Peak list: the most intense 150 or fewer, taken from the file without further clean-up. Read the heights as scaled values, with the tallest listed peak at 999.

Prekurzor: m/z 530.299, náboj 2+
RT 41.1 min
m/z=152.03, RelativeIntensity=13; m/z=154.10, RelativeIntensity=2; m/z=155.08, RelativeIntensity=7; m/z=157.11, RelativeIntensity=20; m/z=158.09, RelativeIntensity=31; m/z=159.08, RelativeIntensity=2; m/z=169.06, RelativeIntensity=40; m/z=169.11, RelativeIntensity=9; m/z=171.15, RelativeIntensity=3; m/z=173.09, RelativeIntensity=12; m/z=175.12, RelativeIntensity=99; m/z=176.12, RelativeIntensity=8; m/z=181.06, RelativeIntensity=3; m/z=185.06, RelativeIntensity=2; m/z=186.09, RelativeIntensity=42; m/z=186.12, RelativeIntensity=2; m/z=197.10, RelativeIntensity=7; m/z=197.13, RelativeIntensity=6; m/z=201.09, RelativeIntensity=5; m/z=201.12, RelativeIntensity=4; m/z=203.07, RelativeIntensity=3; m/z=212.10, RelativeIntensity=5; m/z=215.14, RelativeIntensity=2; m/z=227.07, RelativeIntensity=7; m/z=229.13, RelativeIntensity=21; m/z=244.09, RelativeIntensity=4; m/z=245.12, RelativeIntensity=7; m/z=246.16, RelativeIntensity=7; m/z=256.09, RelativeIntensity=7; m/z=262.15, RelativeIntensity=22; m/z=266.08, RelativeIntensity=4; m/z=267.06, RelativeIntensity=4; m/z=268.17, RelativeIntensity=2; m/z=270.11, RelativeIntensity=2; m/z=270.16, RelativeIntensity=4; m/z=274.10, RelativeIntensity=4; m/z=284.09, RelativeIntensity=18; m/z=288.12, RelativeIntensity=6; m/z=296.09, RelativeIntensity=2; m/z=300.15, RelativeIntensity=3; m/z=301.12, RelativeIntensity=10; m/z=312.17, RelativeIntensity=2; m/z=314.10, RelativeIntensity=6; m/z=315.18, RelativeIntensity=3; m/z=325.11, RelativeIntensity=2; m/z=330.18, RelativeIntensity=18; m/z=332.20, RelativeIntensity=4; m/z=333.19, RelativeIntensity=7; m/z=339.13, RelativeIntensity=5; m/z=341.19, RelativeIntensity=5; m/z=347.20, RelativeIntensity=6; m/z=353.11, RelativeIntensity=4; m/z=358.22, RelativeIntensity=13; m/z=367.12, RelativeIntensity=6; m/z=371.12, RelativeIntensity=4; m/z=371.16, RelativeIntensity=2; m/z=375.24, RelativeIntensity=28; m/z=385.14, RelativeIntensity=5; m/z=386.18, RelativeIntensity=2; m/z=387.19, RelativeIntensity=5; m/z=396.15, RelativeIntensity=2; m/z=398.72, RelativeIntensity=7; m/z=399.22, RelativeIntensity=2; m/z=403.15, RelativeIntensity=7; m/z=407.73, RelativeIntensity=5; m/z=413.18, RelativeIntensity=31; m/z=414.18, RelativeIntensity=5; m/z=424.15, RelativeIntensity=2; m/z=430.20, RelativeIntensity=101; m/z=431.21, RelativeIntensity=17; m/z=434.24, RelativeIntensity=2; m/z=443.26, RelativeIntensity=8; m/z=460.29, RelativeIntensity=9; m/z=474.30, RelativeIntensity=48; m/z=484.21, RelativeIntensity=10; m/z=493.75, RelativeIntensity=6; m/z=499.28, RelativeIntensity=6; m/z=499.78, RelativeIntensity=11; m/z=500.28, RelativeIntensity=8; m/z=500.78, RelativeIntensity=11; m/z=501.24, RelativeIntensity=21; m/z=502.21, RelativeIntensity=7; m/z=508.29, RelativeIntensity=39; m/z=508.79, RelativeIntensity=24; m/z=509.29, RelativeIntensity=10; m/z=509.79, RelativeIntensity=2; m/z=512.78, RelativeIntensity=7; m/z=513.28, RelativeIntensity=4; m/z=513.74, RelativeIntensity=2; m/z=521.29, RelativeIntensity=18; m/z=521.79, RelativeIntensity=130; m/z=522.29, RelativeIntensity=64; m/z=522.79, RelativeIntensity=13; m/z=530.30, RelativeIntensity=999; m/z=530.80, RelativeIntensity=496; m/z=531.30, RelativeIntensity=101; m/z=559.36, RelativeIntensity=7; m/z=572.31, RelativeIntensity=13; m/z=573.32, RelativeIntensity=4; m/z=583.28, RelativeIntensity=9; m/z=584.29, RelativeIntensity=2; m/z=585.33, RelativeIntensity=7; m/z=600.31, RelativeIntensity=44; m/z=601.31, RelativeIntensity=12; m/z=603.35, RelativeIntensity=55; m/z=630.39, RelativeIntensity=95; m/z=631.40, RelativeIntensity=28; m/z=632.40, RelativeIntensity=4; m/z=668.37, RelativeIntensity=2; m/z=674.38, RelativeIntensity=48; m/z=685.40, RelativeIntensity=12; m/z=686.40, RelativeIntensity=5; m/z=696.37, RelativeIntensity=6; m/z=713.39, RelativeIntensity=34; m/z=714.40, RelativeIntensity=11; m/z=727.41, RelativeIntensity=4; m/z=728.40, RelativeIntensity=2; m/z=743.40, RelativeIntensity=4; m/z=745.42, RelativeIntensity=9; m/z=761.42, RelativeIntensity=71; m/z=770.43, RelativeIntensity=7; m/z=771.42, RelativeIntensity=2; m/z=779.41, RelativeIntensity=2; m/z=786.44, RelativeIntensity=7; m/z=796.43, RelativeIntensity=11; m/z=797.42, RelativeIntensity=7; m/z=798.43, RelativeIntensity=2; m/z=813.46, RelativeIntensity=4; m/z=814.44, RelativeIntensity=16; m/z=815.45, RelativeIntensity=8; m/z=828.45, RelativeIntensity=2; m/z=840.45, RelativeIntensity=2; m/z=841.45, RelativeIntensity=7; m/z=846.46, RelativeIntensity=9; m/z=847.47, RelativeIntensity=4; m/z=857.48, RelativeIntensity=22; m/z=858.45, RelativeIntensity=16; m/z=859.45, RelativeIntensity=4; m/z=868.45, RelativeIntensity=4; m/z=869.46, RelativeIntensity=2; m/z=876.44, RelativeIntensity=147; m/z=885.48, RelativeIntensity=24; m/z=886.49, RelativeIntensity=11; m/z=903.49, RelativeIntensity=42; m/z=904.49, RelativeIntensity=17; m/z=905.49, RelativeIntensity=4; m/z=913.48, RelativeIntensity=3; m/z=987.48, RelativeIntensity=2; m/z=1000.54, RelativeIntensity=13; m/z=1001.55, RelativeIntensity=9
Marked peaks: 155.08 -> internal-TA-H2O | 157.11 -> y(1)-H2O | 158.09 -> y(1)-NH3 | 159.08 -> internal-GT | 173.09 -> internal-TA | 175.12 -> y(1) | 176.12 -> y(1)+i | 197.10 -> b(2)-NH3 | 197.13 -> internal-LT-H2O | 215.14 -> internal-LT | 229.13 -> y(2)-NH3 | 246.16 -> y(2) | 256.09 -> internal-GTD-H2O | 270.11 -> internal-TDA-H2O | 274.10 -> internal-GTD | 288.12 -> internal-TDA | 315.18 -> b(3) | 330.18 -> y(3)-NH3 | 347.20 -> y(3) | 387.19 -> internal-TDAV | 398.72 -> b(8)-H2O^2 | 399.22 -> internal-DAVL | 407.73 -> b(8)^2 | 413.18 -> b(4)-NH3 | 414.18 -> b(4)-NH3+i | 430.20 -> b(4) | 431.21 -> b(4)+i | 434.24 -> b(9)-H2O^2 | 443.26 -> y(4)-NH3 | 460.29 -> y(4) | 484.21 -> b(5)-NH3 | 501.24 -> b(5) | 521.29 -> p-H2O^2 | 521.79 -> p-NH3^2 | 522.29 -> p-NH3^2+i | 522.79 -> p-NH3^2+2i | 530.30 -> p^2 | 530.80 -> p^2+i | 531.30 -> p^2+2i | 559.36 -> y(5) | 572.31 -> a(6) | 573.32 -> a(6)+i | 583.28 -> b(6)-NH3 | 584.29 -> b(6)-NH3+i | 600.31 -> b(6) | 601.31 -> b(6)+i | 630.39 -> y(6) | 631.40 -> y(6)+i | 632.40 -> y(6)+2i | 685.40 -> a(7) | 686.40 -> a(7)+i | 696.37 -> b(7)-NH3 | 713.39 -> b(7) | 714.40 -> b(7)+i | 727.41 -> y(7)-H2O | 745.42 -> y(7) | 796.43 -> b(8)-H2O | 797.42 -> b(8)-NH3 | 814.44 -> b(8) | 815.45 -> b(8)+i | 828.45 -> y(8)-H2O | 846.46 -> y(8) | 847.47 -> y(8)+i | 857.48 -> a(9) | 868.45 -> b(9)-NH3 | 869.46 -> b(9)-NH3+i | 885.48 -> b(9) | 886.49 -> b(9)+i | 903.49 -> y(9) | 904.49 -> y(9)+i | 905.49 -> y(9)+2i
Top candidate: RGTDAVLTAR [99%]
PTMs: none
Intensity explained: 75%
From protein: Invasion associated family protein (SPO3348, Q5LN64)
Organism: Ruegeria pomeroyi
Precursor neutral mass: 1058.583 Da
Stretches of unproven order: none
Apparently also in the isolation window: GQDSAEVISR, charge 2, m/z 531.26; its peaks: 186.09 -> b(2) | 262.15 -> y(2) | 301.12 -> b(3) | 375.24 -> y(3) | 474.30 -> y(4) | 603.35 -> y(5) | 674.38 -> y(6) | 761.42 -> y(7) | 876.44 -> y(8)

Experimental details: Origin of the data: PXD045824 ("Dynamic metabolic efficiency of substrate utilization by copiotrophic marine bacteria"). Organisms in this study: Alteromonas macleodii and Ruegeria pomeroyi DSS-3. The sample: strain: DSS-3; material: cells; medium: acetate. Proteins were cut into peptides with trypsin. Data acquired on Orbitrap Fusion.